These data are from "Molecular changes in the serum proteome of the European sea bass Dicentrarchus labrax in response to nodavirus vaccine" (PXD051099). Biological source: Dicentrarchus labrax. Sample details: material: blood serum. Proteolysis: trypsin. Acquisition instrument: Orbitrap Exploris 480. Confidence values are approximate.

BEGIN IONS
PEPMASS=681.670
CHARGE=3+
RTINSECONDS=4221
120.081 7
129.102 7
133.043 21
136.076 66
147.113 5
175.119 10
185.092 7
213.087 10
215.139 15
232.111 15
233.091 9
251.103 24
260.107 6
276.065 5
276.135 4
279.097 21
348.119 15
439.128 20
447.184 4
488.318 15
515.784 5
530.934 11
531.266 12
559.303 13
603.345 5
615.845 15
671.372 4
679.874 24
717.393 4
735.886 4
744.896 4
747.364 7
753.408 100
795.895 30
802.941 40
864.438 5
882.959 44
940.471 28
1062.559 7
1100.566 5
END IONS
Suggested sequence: YDC(+57.02)VFQLSGVRDDIVTR, firm, 99%
Modified residues: carbamidomethylation on C3
Elemental formula: C88H139N25O29S
Calculated monoisotopic mass: 2041.9891 Da
Intensity explained: 76%
From protein: MHC class I antigen (K9J904)
Species: Dicentrarchus labrax
Observed mass: 2041.988 Da
Annotation:
y1	175.12
y4	488.32
y5	603.35
y9++	515.78
y10++	559.30
y11++	615.85
y12++	679.87
y13++	753.41
y14++	802.94
y15++	882.96
y16++	940.47
b2	279.10
b3	439.13
y10-NH3	1100.57
y13-NH3++	744.90
a2	251.10
internal-C(+57.02)V-CO	232.11
internal-C(+57.02)V	260.11
internal-DC(+57.02)	276.07
internal-FQ	276.14
Imm-F	120.08
Imm-C(cam)	133.04
Imm-Y	136.08